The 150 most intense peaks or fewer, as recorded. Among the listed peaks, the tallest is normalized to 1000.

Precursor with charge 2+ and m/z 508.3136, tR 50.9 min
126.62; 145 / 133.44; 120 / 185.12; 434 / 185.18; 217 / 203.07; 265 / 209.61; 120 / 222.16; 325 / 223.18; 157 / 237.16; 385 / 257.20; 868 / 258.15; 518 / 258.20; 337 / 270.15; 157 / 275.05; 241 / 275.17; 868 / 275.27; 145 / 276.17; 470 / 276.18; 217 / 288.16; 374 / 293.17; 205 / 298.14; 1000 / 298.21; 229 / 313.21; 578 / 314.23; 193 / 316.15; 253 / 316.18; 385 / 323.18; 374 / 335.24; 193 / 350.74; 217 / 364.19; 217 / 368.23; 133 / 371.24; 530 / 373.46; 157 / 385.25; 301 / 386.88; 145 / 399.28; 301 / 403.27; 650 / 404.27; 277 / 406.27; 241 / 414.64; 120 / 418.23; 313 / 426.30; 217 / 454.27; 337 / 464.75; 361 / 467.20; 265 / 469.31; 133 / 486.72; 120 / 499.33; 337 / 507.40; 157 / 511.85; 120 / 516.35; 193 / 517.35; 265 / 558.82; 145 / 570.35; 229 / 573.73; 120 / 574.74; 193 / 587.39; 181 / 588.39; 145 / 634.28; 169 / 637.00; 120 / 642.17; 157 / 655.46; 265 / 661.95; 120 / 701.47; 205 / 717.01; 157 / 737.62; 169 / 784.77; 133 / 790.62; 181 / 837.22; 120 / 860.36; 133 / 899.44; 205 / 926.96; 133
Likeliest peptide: DSILAIKKQ (0.99)
Modifications: none
Molecular formula: C45H82N12O14
Calculated monoisotopic mass: 1014.6073 Da
Precursor mass error: +5.2 ppm
Bond coverage: 6 of 8
Measured neutral mass: 1014.613 Da
Residues whose order the peaks leave open: D1-S2, K8-Q9
Peak identities:
275.17	y2
403.27	y3
516.35	y4
587.39	y5
350.74	y6++
203.07	b2
316.15	b3
371.24	b7++
258.15	y2-NH3
499.33	y4-NH3
570.35	y5-NH3
298.14	b3-H2O
288.16	a3
298.21	internal ILA
385.25	internal SILA
588.39	y5 isotope

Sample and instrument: Conditions of this sample: organism: adeno-associated virus (recombinant vector); strain: AAV serotype 5; material: purified recombinant AAV vector preparation. The protein sample was treated with Asp-N for digestion. Measurements were performed with timsTOF fleX MALDI-2 as the instrument.